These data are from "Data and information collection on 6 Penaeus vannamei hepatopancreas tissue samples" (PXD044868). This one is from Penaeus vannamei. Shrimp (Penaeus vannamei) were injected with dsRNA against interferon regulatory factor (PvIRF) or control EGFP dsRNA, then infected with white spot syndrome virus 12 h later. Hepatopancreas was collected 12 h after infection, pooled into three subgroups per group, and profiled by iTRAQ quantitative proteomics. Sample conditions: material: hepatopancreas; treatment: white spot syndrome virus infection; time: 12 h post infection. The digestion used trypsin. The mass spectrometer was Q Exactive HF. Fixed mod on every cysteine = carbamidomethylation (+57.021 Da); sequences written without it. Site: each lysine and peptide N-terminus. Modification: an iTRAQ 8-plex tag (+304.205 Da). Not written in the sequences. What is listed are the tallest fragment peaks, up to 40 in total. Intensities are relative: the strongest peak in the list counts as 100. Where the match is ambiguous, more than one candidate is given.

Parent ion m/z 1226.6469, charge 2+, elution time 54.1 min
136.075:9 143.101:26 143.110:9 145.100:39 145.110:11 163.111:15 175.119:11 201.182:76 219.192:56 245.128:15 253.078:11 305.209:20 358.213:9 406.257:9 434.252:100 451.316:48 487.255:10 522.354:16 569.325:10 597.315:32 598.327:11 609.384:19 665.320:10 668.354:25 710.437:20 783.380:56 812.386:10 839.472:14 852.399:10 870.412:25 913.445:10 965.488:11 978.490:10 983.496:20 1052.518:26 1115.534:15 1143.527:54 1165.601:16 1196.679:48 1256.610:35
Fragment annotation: {"y1+ +K": 451.316, "y2+ +A": 522.354, "y3+ +S": 609.384, "y4+ +T": 710.437, "y5+ +E": 839.472, "y8+ +PFL": 1196.679, "b1+ +E": 434.252, "b2+ +Y": 597.315, "b3+ +A": 668.354, "b4+ +D": 783.380, "b5+ +S": 870.412, "b6+ +L": 983.496, "b7+ +C": 1143.527, "b8+ +I": 1256.610, "b5-H2O+": 852.399, "b6-H2O+": 965.488, "a1+": 406.257, "a2+": 569.325, "a7+": 1115.534, "int(PF)": 245.128, "int(IPF)": 358.213, "int(PFLE)": 487.255, "immonium Y": 136.075, "tag ion": 305.209}
Rank 1: EYADSLCIPFLETSAK
Conf.: 99%
Elemental formula: C96[13C]14H174N24[15N]2O34S
Calculated monoisotopic mass: 2451.2817 Da
Mass error: -1.0 ppm
Backbone bonds with an ion: 13 of 15
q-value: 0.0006
Order taken from the database: P9-L11